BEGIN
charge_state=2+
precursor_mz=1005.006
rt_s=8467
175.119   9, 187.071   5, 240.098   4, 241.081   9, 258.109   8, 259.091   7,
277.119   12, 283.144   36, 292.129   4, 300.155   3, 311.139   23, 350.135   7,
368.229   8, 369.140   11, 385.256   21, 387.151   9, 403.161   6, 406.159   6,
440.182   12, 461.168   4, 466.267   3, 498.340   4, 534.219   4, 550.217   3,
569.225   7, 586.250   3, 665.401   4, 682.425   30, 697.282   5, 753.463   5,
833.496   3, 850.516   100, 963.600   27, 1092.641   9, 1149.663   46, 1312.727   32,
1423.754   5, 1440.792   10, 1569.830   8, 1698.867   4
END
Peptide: YFEEQYGELPAPSLPLR (confident)
PTMs: none
Chemical formula: C94H137N21O28
Calculated monoisotopic mass: 2007.9942 Da
Share of listed intensity explained: 98%
Backbone bonds with an ion: 13 of 16
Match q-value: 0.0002
Protein match: NADH dehydrogenase [ubiquinone] 1 alpha subcomplex subunit 9, mitochondrial (nduf-9, Q9N3H3)
Residues: 388-404
Taxon: Caenorhabditis elegans
Order not shown by the fragments: Y1-F2, P12-S13, P15-L16
Ions assigned: y1 (175.119), internal GE (187.071), internal EQ-18 (240.098), internal EE-18 (241.081), internal EQ (258.109), internal EE (259.091), internal FE (277.119), a2 (283.144), internal QY (292.129), internal GEL (300.155), b2 (311.139), internal YGE (350.135), y3-17 (368.229), internal EEQ-18 (369.140), y3 (385.256), internal EEQ (387.151), internal FEE (406.159), b3 (440.182), internal PAPSL (466.267), y4 (498.340), internal FEEQ (534.219), internal EEQY (550.217), b4 (569.225), y6-17 (665.401), y6 (682.425), b5 (697.282), y7 (753.463), y8-17 (833.496), y8 (850.516), y9 (963.600), y10 (1092.641), y11 (1149.663), y12 (1312.727), y13-17 (1423.754), y13 (1440.792), y14 (1569.830), y15 (1698.867)

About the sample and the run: The study covers Caenorhabditis elegans and Homo sapiens. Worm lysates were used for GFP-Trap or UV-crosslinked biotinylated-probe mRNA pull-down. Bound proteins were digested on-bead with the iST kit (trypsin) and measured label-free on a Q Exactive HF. Digestion: trypsin. Setup: Q Exactive HF, HCD.